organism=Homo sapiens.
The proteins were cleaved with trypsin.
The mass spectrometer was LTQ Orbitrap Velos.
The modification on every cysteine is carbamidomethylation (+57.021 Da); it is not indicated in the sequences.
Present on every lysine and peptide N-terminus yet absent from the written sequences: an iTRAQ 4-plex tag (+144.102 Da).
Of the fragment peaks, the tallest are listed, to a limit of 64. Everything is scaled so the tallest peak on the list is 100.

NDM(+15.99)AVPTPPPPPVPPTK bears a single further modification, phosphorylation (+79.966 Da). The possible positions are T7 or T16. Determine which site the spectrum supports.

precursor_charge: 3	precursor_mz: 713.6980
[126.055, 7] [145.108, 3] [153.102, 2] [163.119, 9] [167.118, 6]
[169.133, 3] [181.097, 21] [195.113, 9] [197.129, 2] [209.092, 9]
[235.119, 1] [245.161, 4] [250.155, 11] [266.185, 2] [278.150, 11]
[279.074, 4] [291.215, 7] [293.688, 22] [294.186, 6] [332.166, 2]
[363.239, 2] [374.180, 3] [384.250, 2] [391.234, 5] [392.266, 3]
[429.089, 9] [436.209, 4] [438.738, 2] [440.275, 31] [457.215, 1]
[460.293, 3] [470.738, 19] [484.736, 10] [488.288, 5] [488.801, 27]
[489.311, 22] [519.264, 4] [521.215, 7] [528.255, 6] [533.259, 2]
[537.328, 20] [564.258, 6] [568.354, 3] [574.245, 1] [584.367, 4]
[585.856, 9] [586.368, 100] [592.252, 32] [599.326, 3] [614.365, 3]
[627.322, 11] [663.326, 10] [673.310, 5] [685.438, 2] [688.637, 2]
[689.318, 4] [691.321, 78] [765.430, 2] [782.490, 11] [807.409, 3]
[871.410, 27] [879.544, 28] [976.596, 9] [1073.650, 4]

The position is T7, as in NDM(+15.99)AVPT(+79.97)PPPPPVPPTK. The ions y7 2+ at 440.275, y4 at 586.368 and y7 at 879.544 fit T7 and not T16.

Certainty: very high
Labelled peaks: 586.368 y4 | 691.321 b5 | 592.252 b4 | 440.275 y7 2+ | 879.544 y7 | 871.410 b7-H3PO4 | 488.801 y8 2+ | 293.688 y4 2+ | 489.311 y3 | 537.328 y9 2+ | 782.490 y6 | 627.322 b5-CH4SO | 663.326 a5 | 585.856 y10 2+ | 195.113 internal-PP | 976.596 y8 | 521.215 b3 | 291.215 y1 | 167.118 internal-PP-CO | 294.186 internal-PPV | 564.258 a4 | 528.255 b4-CH4SO | 391.234 internal-PPPV | 488.288 internal-PPPPV | 673.310 b5-H2O | 1073.650 y9 | 245.161 y3 2+ | 279.074 internal-PT(+79.97) | 169.133 internal-VP-CO | 145.108 whole tag | 374.180 b2 | 392.266 y2 | 568.354 y4-H2O | 685.438 y5 | 197.129 internal-VP | 574.245 b4-H2O | 457.215 b3-CH4SO